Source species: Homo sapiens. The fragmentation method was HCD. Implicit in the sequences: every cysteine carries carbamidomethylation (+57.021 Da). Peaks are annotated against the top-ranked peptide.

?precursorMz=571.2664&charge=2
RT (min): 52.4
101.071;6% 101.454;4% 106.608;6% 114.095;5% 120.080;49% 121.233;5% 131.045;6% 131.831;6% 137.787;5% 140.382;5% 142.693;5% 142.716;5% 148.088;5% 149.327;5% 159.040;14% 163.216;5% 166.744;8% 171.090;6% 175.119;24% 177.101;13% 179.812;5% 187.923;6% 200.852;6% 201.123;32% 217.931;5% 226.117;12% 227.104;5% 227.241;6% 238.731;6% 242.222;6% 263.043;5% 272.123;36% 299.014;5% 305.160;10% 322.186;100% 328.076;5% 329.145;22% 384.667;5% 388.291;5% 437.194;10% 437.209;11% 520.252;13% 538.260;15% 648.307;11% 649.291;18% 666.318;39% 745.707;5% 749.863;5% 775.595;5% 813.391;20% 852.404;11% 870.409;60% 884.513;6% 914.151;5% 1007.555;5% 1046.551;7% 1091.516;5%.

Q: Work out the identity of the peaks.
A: y1 +R (175.119), y2 +F (322.186), y3 +D (437.209), y4 +T (538.260), y5 +Q (666.318), y6 +F (813.391), y7 +G (870.409), b1 +[Carbamyl]-D (159.040), b2 +L (272.123), b3 +G (329.145), y2-NH3 (305.160), y4-H2O (520.252), y5-H2O (648.307), y5-NH3 (649.291), y7-H2O (852.404), a1 (131.045), imm(Q) (101.071), imm(F) (120.080)

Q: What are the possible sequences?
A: [Carbamyl]-DLGFQTDFR
Match probability: 99%

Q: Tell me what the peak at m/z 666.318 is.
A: You are looking at y5 at m/z 666.318, which corresponds to the last 5 residues (QTDFR), charge 1+.

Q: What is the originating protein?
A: Choline transporter-like protein 2 (SLC44A2, Q8IWA5), residues 298 to 306.

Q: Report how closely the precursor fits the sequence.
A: The theoretical m/z is 571.2673, which gives an error of -1.5 ppm.